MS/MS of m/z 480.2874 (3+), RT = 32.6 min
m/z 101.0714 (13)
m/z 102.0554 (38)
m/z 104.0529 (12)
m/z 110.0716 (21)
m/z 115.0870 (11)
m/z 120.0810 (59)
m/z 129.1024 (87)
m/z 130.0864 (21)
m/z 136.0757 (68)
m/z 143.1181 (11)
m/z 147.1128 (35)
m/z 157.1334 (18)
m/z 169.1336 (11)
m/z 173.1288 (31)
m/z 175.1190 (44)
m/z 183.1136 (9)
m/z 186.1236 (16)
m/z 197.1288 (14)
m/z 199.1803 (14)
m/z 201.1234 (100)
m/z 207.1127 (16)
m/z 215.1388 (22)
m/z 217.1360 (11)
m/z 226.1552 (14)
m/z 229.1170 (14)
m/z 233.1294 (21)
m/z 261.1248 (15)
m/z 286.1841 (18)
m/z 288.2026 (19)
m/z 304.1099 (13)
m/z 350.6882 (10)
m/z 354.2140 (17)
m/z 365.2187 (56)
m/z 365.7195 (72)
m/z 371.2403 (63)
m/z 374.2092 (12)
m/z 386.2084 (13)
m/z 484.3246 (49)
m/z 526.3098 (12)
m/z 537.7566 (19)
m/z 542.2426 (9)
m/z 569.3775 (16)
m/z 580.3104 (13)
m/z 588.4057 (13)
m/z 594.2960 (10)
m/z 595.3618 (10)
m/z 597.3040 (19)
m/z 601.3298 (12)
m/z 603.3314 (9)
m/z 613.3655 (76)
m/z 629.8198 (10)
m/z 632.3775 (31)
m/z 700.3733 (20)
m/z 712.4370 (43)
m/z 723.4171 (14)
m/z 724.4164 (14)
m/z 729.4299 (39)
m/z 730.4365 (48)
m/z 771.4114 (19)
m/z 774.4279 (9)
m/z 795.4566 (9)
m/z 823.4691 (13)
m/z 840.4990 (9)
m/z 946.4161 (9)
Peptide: PKPYLQVELPVR [secure, 99%]
PTMs: none
Calculated mass: 1437.8344 Da
Mass error: +4.2 ppm
Explained intensity: 30%
Backbone bonds with an ion: 7 of 11
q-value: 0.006
Protein: F5/8 type C domain-containing protein (pdam_00001591, A0A3M6U591)
Residues: 163-174
Marked peaks: 613.3655 -> y5 | 136.0757 -> imm(Y) | 371.2403 -> y3 | 484.3246 -> y4 | 175.1190 -> y1 | 712.4370 -> y6 | 102.0554 -> imm(E) | 354.2140 -> y3-NH3 | 186.1236 -> y3 2+ | 226.1552 -> b2 | 101.0714 -> imm(Q) | 823.4691 -> y7-NH3 | 374.2092 -> internal PYL | 595.3618 -> y5-H2O | 840.4990 -> y7

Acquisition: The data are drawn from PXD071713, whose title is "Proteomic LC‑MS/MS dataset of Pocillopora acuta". organism=Pocillopora acuta. Sample conditions: material: whole larvae (pool of 10); time: stage 4 settler. Protease used: trypsin. Precursors were fragmented using HCD; instrument: Q Exactive HF.